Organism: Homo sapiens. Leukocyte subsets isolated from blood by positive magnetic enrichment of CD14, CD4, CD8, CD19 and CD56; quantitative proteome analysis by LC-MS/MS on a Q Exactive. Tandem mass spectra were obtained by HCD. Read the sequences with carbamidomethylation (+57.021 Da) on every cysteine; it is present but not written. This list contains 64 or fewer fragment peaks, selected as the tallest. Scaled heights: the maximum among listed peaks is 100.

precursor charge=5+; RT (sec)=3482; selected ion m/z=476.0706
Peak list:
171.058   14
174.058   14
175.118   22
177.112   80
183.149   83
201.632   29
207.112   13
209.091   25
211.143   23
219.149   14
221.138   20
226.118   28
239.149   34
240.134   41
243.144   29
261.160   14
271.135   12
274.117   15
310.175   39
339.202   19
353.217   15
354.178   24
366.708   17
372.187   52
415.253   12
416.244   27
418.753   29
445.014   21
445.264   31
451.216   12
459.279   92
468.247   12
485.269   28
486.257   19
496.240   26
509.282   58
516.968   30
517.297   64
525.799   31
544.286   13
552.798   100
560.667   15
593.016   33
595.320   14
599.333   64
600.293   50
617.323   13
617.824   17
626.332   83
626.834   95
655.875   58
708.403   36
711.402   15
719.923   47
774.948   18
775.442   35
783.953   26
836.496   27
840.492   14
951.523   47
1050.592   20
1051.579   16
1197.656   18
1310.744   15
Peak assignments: y2 +YK = 310.18, y4 +RE = 595.32, y5 +I = 708.40, y6 +K = 836.50, y6^2 = 418.75, y7 +D = 951.52, y8 +V = 1050.59, y8^2 = 525.80, y9 +F = 1197.66, y9^2 = 599.33, y10 +L = 1310.74, y10^2 = 655.88, y11^2 +K = 719.92, y12^2 +Q = 783.95, y13^2 +I = 840.49, y13^3 = 560.67, y14^3 +P = 593.02, b2 +NK = 243.14, b3 +E = 372.19, b4 +L = 485.27, b5 +D = 600.29, y11-NH3^2 = 711.40, y12-H2O^2 = 774.95, y12-NH3^2 = 775.44, b2-NH3 = 226.12, b3-H2O = 354.18, b4-NH3 = 468.25, internal-PI-CO = 183.15, internal-PI = 211.14, internal-LF = 261.16, internal-PIQ = 339.20, internal-KELD = 486.26
Ranked matches:
1. NKELDPIQKLFVDKIREYK, probability 99%
Mods: none
Formula: C109H178N28O31
Calculated mass: 2375.3213 Da
Source protein: ATP synthase peripheral stalk subunit F6, mitochondrial (ATP5PF, P18859)
Residues: 33-51
Taxon: Homo sapiens
Residues whose order the peaks leave open: N1-K2, R16-E17, Y18-K19